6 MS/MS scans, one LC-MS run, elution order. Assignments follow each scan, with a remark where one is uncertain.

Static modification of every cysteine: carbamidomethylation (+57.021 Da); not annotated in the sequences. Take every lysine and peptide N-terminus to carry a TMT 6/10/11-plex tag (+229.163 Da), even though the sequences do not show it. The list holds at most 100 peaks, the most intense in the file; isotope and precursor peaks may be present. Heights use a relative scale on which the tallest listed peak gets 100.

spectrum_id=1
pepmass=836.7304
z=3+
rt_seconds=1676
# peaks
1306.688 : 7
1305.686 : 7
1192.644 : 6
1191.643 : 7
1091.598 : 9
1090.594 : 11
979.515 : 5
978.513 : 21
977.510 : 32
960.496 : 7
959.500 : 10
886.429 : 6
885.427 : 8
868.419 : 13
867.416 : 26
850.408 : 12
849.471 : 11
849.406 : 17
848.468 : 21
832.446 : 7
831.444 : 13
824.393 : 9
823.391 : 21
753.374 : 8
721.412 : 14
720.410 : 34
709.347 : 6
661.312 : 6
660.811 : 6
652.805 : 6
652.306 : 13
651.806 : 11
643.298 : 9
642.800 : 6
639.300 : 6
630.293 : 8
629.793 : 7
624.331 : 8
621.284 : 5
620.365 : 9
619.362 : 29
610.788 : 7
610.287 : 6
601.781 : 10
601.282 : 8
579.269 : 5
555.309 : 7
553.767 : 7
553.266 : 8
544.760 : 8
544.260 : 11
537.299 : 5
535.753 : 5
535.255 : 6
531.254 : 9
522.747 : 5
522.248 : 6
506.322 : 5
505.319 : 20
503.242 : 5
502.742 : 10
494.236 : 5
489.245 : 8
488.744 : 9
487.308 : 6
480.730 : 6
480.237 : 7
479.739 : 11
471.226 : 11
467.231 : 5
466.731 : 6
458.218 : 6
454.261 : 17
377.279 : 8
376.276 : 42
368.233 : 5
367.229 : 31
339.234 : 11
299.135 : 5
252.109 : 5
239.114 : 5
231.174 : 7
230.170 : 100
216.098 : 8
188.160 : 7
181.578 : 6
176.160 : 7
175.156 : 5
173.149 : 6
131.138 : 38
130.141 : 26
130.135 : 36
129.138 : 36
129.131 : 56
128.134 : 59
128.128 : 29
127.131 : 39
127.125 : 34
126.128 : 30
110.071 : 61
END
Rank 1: HSTS(ph)ENHTNTIEQTNEK
P(correct): 0.95
Calculated monoisotopic mass: 2507.1695 Da | Error: -0.1 ppm | Share of listed intensity explained: 77% | Residues whose order the peaks leave open: S4-T8
Identified fragments: y1 = 376.276 | y2 = 505.319 | y3 = 619.362 | y4 = 720.410 | y5 = 848.468 | y6 = 977.510 | y7 = 1090.594 | y8 = 1191.643 | y9 = 1305.686 | b1 = 367.229 | b2 = 454.261 | b3 = 555.309 | y2-H2O = 487.308 | y5-NH3 = 831.444 | y6-H2O = 959.500 | y13-NH3++ = 885.427 | b3-H2O = 537.299 | b4-H3PO4 = 624.331 | b5-H3PO4 = 753.374 | b6-H3PO4 = 867.416 | b7-H3PO4++ = 502.742 | b8-H3PO4++ = 553.266 | b9-H3PO4++ = 610.287 | b10-H3PO4++ = 660.811 | a1 = 339.234 | internal TN = 216.098 | internal HT = 239.114 | internal NH = 252.109 | immonium H = 110.071 | tag ion = 230.170 | reporter ion = 126.128 | reporter ion = 127.125 | reporter ion = 127.131 | reporter ion = 128.128 | reporter ion = 128.134 | reporter ion = 129.131 | reporter ion = 129.138 | reporter ion = 130.135 | reporter ion = 130.141 | reporter ion = 131.138 | tag ion isotope = 231.174 | b1 isotope = 368.233 | y1 isotope = 377.279 | b7-H3PO4++ isotope = 503.242 | y2 isotope = 506.322 | b8-H3PO4++ isotope = 553.767 | b9-H3PO4++ isotope = 610.788 | y3 isotope = 620.365 | b10-H3PO4++ isotope = 661.312 | y4 isotope = 721.412 | y5-NH3 isotope = 832.446 | y5 isotope = 849.471 | b6-H3PO4 isotope = 868.419 | y6-H2O isotope = 960.496 | y6 isotope = 978.513 | y6 2nd isotope = 979.515 | y7 isotope = 1091.598 | y8 isotope = 1192.644 | y9 isotope = 1306.688

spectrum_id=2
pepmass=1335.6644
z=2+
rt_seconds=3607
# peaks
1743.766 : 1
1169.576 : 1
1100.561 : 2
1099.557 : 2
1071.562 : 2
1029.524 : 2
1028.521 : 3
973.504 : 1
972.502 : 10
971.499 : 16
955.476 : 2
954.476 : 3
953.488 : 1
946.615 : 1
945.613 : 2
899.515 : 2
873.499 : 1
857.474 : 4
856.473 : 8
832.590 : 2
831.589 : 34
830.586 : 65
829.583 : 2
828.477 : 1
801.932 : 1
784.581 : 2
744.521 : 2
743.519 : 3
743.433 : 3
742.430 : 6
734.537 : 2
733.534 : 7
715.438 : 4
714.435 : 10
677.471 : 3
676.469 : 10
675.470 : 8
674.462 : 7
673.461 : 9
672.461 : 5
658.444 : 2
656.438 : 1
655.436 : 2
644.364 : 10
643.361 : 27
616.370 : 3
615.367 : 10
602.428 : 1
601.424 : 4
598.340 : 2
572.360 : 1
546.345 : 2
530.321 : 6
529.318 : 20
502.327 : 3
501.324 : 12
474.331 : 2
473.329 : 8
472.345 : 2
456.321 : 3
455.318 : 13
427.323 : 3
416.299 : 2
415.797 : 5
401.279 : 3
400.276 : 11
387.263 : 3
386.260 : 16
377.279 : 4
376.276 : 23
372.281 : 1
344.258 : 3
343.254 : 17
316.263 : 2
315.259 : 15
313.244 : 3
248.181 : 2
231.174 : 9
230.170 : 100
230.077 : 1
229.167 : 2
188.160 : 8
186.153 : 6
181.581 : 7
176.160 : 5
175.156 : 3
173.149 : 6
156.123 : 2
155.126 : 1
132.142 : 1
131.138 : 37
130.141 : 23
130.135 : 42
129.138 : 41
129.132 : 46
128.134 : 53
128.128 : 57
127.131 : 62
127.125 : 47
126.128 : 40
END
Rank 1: LGENVNDGAS(ph)ENSEDPKK
P(correct): 0.95
Calculated monoisotopic mass: 2669.3154 Da | Error: -0.4 ppm | Share of listed intensity explained: 86% | Residues whose order the peaks leave open: S10-E14
Identified fragments: y1 = 376.276 | y2 = 733.534 | y3 = 830.586 | y4 = 945.613 | b1 = 343.254 | b2 = 400.276 | b3 = 529.318 | b4 = 643.361 | b5 = 742.430 | b6 = 856.473 | b7 = 971.499 | b8 = 1028.521 | b9 = 1099.557 | b7-H2O = 953.488 | b7-NH3 = 954.476 | a1 = 315.259 | a2 = 372.281 | a3 = 501.324 | a4 = 615.367 | a5 = 714.435 | a6 = 828.477 | a9 = 1071.562 | internal ND = 230.077 | internal PK-CO = 427.323 | internal PK = 455.318 | tag ion = 230.170 | reporter ion = 126.128 | reporter ion = 127.125 | reporter ion = 127.131 | reporter ion = 128.128 | reporter ion = 128.134 | reporter ion = 129.132 | reporter ion = 129.138 | reporter ion = 130.135 | reporter ion = 130.141 | reporter ion = 131.138 | reporter ion isotope = 132.142 | tag ion isotope = 231.174 | a1 isotope = 316.263 | b1 isotope = 344.258 | y1 isotope = 377.279 | b2 isotope = 401.279 | internal PK isotope = 456.321 | a3 isotope = 502.327 | b3 isotope = 530.321 | a4 isotope = 616.370 | b4 isotope = 644.364 | a5 isotope = 715.438 | y2 isotope = 734.537 | b5 isotope = 743.433 | y3 isotope = 831.589 | y3 2nd isotope = 832.590 | b6 isotope = 857.474 | y4 isotope = 946.615 | b7-NH3 isotope = 955.476 | b7 isotope = 972.502 | b7 2nd isotope = 973.504 | b8 isotope = 1029.524 | b9 isotope = 1100.561

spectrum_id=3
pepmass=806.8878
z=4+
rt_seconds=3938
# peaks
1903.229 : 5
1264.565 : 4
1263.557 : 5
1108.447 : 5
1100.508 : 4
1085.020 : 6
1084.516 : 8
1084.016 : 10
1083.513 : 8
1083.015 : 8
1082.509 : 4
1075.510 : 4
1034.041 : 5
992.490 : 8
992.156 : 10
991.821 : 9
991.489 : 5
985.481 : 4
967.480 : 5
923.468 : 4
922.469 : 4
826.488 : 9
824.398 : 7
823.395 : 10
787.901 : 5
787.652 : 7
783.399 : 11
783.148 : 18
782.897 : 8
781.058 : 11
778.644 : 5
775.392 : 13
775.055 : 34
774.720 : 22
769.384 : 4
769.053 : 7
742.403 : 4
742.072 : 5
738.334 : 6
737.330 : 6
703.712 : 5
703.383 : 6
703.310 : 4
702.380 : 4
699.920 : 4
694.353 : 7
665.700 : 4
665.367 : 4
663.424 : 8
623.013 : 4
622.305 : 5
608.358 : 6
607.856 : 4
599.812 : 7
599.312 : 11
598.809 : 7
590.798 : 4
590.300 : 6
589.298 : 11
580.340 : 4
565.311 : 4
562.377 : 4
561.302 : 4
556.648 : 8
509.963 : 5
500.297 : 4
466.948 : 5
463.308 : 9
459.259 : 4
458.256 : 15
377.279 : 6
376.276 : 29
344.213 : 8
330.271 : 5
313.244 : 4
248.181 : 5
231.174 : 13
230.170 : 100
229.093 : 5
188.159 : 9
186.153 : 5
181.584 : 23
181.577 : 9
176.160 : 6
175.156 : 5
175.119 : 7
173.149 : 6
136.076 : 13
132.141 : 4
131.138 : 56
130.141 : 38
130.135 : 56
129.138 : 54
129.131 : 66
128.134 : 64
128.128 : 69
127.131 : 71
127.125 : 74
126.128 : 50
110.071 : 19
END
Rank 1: NNMINSEDDIKT(ph)DQEYERDK
P(correct): 0.65
Also possible: NNMINS(ph)EDDIKTDQEYERDK [0.20]
The peaks do not settle the modification site.
Identified fragments, assuming the first: y1 = 376.276 | y7++ = 598.809 | b1 = 344.213 | b2 = 458.256 | b3 = 589.298 | b4 = 702.380 | a3 = 561.302 | immonium Y = 136.076 | tag ion = 230.170 | reporter ion = 126.128 | reporter ion = 127.125 | reporter ion = 127.131 | reporter ion = 128.128 | reporter ion = 128.134 | reporter ion = 129.131 | reporter ion = 129.138 | reporter ion = 130.135 | reporter ion = 130.141 | reporter ion = 131.138 | reporter ion isotope = 132.141 | tag ion isotope = 231.174 | y1 isotope = 377.279 | b2 isotope = 459.259 | b3 isotope = 590.300

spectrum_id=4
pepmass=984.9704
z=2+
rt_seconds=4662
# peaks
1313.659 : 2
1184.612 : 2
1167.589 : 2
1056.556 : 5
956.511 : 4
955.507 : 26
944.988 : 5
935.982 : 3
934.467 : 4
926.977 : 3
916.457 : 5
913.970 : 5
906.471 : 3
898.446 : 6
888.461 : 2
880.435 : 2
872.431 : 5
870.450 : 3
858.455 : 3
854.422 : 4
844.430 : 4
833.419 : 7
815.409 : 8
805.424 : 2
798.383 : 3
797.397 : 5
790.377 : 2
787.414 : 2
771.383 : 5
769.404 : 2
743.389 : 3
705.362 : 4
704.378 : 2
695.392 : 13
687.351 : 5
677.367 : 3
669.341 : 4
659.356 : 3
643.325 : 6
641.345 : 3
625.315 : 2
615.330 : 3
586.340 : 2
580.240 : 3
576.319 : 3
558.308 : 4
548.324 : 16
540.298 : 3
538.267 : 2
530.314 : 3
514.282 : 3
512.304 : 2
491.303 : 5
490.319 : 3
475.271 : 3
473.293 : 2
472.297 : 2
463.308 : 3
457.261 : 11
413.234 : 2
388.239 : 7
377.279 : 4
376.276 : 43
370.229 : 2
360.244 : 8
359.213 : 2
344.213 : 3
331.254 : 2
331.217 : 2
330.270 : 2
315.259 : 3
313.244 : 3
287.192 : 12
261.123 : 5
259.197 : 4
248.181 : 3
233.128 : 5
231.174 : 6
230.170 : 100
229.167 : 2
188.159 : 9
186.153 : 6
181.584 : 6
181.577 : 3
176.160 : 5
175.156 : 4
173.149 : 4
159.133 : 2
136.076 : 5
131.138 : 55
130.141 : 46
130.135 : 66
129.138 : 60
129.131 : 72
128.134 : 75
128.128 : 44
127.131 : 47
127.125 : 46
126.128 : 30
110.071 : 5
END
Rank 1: GTST(ph)EQTPYFGDK
P(correct): 0.75
Also possible: GTSTEQT(ph)PYFGDK [0.15]; GTS(ph)TEQTPYFGDK [0.10]
The peaks do not settle the modification site.
Identified fragments, assuming the first: y1 = 376.276 | y2 = 491.303 | y3 = 548.324 | y4 = 695.392 | y5 = 858.455 | y6 = 955.507 | y7 = 1056.556 | y8 = 1184.612 | y9 = 1313.659 | b1 = 287.192 | b2 = 388.239 | b3 = 475.271 | y2-H2O = 473.293 | y3-H2O = 530.314 | y8-NH3 = 1167.589 | b2-H2O = 370.229 | b3-H2O = 457.261 | b4-H3PO4 = 558.308 | b5-H3PO4 = 687.351 | b6-H3PO4 = 815.409 | b7-H3PO4 = 916.457 | a1 = 259.197 | a2 = 360.244 | p-H3PO4++ = 935.982 | internal PYFGD = 580.240 | immonium Y = 136.076 | tag ion = 230.170 | reporter ion = 126.128 | reporter ion = 127.125 | reporter ion = 127.131 | reporter ion = 128.128 | reporter ion = 128.134 | reporter ion = 129.131 | reporter ion = 129.138 | reporter ion = 130.135 | reporter ion = 130.141 | reporter ion = 131.138 | tag ion isotope = 231.174 | y1 isotope = 377.279 | y6 isotope = 956.511

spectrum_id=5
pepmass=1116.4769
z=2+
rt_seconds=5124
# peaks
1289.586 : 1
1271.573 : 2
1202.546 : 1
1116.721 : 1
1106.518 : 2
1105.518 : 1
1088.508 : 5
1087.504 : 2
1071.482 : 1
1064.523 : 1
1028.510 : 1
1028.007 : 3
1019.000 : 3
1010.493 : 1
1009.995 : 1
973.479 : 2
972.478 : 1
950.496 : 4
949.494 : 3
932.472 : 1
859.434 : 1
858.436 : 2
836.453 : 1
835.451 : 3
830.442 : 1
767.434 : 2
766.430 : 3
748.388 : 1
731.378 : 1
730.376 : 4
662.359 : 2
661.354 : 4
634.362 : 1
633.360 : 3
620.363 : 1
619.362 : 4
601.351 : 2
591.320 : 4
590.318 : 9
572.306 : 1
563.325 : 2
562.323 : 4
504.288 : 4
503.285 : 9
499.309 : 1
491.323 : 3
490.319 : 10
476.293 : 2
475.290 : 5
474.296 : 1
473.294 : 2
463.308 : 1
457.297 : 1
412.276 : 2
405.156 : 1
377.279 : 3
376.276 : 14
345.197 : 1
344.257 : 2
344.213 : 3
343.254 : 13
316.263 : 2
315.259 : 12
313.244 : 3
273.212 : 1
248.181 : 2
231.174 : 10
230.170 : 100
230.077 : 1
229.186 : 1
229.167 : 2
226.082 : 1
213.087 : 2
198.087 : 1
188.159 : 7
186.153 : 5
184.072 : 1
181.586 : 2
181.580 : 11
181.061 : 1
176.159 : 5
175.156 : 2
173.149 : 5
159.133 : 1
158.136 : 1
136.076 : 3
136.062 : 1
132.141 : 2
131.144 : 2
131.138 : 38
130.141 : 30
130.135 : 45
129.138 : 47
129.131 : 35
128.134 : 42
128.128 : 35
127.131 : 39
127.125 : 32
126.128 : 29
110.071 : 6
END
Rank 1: LCSAS(ph)QNDNS(ph)FENK
P(correct): 0.99
Calculated monoisotopic mass: 2230.9373 Da | Error: +0.9 ppm | Share of listed intensity explained: 85% | Residues whose order the peaks leave open: S5-S10
Identified fragments: y1 = 376.276 | y2 = 490.319 | y3 = 619.362 | y4 = 766.430 | b1 = 343.254 | b2 = 503.285 | b3 = 590.318 | b4 = 661.354 | y2-NH3 = 473.294 | y3-H2O = 601.351 | y5-H3PO4 = 835.451 | y6-H3PO4 = 949.494 | y7-H3PO4 = 1064.523 | b3-H2O = 572.306 | b5-H3PO4 = 730.376 | b6-H3PO4 = 858.436 | b7-H3PO4 = 972.478 | b8-H3PO4 = 1087.504 | a1 = 315.259 | a2 = 475.290 | a3 = 562.323 | a4 = 633.360 | tag ion = 230.170 | reporter ion = 126.128 | reporter ion = 127.125 | reporter ion = 127.131 | reporter ion = 128.128 | reporter ion = 128.134 | reporter ion = 129.131 | reporter ion = 129.138 | reporter ion = 130.135 | reporter ion = 130.141 | reporter ion = 131.138 | reporter ion = 131.144 | reporter ion isotope = 132.141 | tag ion isotope = 231.174 | a1 isotope = 316.263 | b1 isotope = 344.257 | y1 isotope = 377.279 | y2-NH3 isotope = 474.296 | a2 isotope = 476.293 | y2 isotope = 491.323 | b2 isotope = 504.288 | a3 isotope = 563.325 | b3 isotope = 591.320 | y3 isotope = 620.363 | a4 isotope = 634.362 | b4 isotope = 662.359 | b5-H3PO4 isotope = 731.378 | y4 isotope = 767.434 | y5-H3PO4 isotope = 836.453 | b6-H3PO4 isotope = 859.434

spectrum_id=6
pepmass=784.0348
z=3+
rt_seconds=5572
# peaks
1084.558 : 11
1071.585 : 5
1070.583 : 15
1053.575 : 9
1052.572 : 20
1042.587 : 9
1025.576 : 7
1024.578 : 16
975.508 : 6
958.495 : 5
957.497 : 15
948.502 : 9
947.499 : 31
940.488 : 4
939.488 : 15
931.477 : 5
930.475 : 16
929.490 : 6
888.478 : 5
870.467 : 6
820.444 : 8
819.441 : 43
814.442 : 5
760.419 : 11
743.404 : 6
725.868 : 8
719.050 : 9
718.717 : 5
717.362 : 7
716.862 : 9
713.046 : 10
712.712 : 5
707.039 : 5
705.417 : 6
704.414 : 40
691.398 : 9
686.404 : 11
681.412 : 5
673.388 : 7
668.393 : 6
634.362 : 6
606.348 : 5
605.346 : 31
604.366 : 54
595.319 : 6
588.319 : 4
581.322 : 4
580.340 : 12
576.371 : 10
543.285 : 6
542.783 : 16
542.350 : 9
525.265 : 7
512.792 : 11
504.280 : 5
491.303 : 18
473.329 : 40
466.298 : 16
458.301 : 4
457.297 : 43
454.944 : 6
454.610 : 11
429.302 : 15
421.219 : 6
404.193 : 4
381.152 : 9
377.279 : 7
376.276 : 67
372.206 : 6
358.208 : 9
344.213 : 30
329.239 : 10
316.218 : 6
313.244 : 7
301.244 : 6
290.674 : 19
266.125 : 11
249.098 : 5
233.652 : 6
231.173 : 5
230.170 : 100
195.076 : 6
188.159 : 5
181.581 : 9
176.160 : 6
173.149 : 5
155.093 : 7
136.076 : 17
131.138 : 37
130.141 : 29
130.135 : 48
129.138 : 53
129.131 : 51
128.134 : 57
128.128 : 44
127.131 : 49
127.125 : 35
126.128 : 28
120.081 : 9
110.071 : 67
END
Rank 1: NLFSS(ph)QS(ph)IHQDVNDK
P(correct): 0.95
Calculated monoisotopic mass: 2349.0809 Da | Error: +0.7 ppm | Share of listed intensity explained: 71% | Residues whose order the peaks leave open: S5-I8
Identified fragments: y1 = 376.276 | y2 = 491.303 | y3 = 605.346 | y4 = 704.414 | y5 = 819.441 | y6 = 947.499 | y7 = 1084.558 | y7++ = 542.783 | b1 = 344.213 | b2 = 457.297 | b3 = 604.366 | b4 = 691.398 | y3-NH3 = 588.319 | y4-H2O = 686.404 | y6-H2O = 929.490 | y6-NH3 = 930.475 | b4-H2O = 673.388 | b5-H3PO4 = 760.419 | b6-H3PO4 = 888.478 | a1 = 316.218 | a2 = 429.302 | a3 = 576.371 | internal HQ = 266.125 | internal HQD = 381.152 | immonium H = 110.071 | immonium F = 120.081 | tag ion = 230.170 | reporter ion = 126.128 | reporter ion = 127.125 | reporter ion = 127.131 | reporter ion = 128.128 | reporter ion = 128.134 | reporter ion = 129.131 | reporter ion = 129.138 | reporter ion = 130.135 | reporter ion = 130.141 | reporter ion = 131.138 | tag ion isotope = 231.173 | y1 isotope = 377.279 | b2 isotope = 458.301 | y7++ isotope = 543.285 | y3 isotope = 606.348 | y4 isotope = 705.417 | y5 isotope = 820.444 | y6-NH3 isotope = 931.477 | y6 isotope = 948.502

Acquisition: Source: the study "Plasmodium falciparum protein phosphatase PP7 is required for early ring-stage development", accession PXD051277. Species of origin: Plasmodium falciparum 3D7. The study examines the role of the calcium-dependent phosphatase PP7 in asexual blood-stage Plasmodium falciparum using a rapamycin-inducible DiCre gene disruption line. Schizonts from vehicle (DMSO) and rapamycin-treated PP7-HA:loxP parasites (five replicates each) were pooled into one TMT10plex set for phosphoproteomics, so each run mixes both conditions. Conditions of this sample: strain: 3D7 DiCre PP7-HA:loxP; material: schizonts (saponin-lysed parasite pellet); medium: RPMI 1640 with Albumax II in human erythrocytes; extract: SMOAC phosphopeptide enrichment, basic reversed-phase fractionation; tmt channels: vehicle (DMSO) vs rapamycin-induced PP7 disruption, 5 each; fraction: fraction 4. Proteolytic enzyme: trypsin. Fragmentation: HCD; instrument: Orbitrap Eclipse.